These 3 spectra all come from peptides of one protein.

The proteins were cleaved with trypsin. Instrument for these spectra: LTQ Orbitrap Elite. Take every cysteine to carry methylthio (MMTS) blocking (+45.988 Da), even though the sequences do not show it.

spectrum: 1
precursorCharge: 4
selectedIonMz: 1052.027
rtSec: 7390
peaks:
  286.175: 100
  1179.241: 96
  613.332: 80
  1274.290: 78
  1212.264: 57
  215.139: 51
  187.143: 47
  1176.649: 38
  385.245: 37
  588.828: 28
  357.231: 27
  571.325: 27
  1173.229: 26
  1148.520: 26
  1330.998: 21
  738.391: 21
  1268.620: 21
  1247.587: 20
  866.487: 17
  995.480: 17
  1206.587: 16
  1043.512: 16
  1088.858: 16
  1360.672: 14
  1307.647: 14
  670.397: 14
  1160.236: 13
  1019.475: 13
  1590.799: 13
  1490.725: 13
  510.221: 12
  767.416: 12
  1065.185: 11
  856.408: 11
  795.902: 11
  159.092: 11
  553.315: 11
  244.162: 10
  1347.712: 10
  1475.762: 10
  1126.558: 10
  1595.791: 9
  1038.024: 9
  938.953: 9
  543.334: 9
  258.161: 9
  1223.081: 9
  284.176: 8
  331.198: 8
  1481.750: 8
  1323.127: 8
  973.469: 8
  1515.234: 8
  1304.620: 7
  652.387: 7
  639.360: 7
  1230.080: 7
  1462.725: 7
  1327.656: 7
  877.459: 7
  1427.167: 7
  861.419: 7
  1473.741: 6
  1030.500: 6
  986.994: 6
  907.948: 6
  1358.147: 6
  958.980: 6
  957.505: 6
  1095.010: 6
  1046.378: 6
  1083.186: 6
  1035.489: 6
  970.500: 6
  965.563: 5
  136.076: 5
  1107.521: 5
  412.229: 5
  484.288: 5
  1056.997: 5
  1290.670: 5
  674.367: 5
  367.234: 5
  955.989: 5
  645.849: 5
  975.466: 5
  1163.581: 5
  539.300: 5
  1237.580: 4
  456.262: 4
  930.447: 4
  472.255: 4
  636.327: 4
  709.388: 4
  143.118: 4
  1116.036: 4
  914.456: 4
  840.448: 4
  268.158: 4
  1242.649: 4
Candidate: TLAVWVGTLAGGILHHTTYTYNNMN[+0.9840]GAGNPNVVQNIQHK
Assignment confidence: firm, 99%
Marked peaks: 136.08 Imm-Y, 159.09 Imm-W, 187.14 a2, 215.14 b2, 284.18 y2, 286.18 b3, 367.23 b4-H2O, 385.25 b4, 412.23 y3, 456.26 int AVWV, 553.32 b5-H2O, 571.33 b5, 588.83 y10^2, 639.36 y5, 645.85 y11^2, 652.39 b6-H2O, 670.40 b6, 674.37 y12^2, 738.39 y14^2, 767.42 y6, 795.90 y15^2, 861.42 y16^2, 866.49 y7, 965.56 y8, 975.47 y18^2, 1057.00 y19^2, 1065.19 y29^3, 1088.86 y30^3, 1107.52 y20^2, 1126.56 y31^3, 1160.24 y32^3, 1176.65 y10, 1179.24 y33^3, 1212.26 y34^3, 1242.65 b23^2, 1274.29 y35^3, 1331.00 y37^3, 1347.71 y12, 1427.17 y25^2, 1475.76 y14, 1515.23 b29^2, 1590.80 y15

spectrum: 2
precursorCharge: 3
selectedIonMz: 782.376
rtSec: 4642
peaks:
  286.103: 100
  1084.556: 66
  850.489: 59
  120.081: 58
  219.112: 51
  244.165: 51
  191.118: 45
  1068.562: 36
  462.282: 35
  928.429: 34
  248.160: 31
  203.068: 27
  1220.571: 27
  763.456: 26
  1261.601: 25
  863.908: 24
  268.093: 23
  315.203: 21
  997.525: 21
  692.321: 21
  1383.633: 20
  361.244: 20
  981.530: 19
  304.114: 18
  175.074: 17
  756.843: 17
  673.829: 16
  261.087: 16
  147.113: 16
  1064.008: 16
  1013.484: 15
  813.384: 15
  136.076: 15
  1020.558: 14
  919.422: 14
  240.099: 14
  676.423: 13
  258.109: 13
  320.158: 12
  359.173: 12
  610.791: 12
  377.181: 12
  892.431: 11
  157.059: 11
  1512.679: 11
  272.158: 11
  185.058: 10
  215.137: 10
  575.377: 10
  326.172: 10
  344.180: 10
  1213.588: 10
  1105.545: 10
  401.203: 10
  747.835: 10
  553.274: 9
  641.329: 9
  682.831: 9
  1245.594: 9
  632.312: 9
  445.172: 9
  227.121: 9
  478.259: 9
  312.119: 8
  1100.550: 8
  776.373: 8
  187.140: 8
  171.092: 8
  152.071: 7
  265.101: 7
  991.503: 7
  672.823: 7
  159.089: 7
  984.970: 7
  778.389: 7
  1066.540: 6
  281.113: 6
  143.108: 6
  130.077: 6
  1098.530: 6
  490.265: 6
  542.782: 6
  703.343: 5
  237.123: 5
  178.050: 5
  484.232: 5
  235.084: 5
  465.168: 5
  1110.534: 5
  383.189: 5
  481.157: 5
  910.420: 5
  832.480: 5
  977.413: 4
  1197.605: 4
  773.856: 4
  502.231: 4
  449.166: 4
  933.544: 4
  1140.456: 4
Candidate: FATGIETLEYN[+0.9840]NVNHYYAPK
Assignment confidence: firm, 98%
Marked peaks: 120.08 Imm-F, 136.08 Imm-Y, 147.11 y1, 191.12 a2, 219.11 b2, 244.17 y2, 272.16 int TGI, 315.20 y3, 320.16 b3, 326.17 int IET-H2O, 344.18 int IET, 359.17 b4-H2O, 377.18 b4, 401.20 int TGIE, 490.27 b5, 553.27 y9^2, 610.79 y10^2, 641.33 y5, 692.32 y11^2, 747.84 y12-H2O^2, 756.84 y12^2, 776.37 precursor-H2O^3, 778.39 y6, 813.38 y13^2, 863.91 y14^2, 892.43 y7, 919.42 y15-H2O^2, 928.43 y15^2, 984.97 y16^2, 991.50 y8, 1013.48 y17^2, 1064.01 y18^2, 1105.55 y9, 1220.57 y10, 1383.63 y11, 1512.68 y12

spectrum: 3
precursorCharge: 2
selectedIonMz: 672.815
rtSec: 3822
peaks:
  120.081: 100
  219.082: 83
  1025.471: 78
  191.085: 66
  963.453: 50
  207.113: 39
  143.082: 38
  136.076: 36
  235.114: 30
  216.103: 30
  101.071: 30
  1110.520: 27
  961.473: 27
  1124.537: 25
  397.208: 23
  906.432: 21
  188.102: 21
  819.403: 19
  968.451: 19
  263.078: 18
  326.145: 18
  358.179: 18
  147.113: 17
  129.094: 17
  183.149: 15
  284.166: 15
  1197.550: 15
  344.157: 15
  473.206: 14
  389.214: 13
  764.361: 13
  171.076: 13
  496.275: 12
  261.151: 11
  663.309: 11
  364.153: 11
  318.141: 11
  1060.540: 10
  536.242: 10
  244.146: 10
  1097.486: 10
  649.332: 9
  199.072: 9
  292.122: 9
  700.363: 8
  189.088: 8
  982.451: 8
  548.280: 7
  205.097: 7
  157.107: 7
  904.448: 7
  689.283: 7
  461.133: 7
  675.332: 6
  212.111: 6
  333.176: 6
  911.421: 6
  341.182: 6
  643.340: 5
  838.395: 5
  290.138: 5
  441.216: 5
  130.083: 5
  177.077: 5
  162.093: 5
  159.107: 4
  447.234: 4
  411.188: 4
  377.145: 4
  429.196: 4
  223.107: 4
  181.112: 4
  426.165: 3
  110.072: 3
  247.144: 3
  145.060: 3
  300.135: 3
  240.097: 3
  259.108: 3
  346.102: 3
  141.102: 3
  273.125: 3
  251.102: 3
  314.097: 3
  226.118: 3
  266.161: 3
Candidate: FSFGSGVDTYHK
Assignment confidence: firm, 99%
Marked peaks: 110.07 Imm-H, 120.08 Imm-F, 136.08 Imm-Y, 147.11 y1, 207.11 a2, 266.16 y2-H2O, 447.23 y3, 548.28 y4, 663.31 y5, 819.40 y7, 906.43 y8, 963.45 y9, 1110.52 y10, 1197.55 y11

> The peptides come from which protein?
Uncharacterized protein (POCTA_138.1.T0090058, A0A8S1SCR8, Paramecium octaurelia).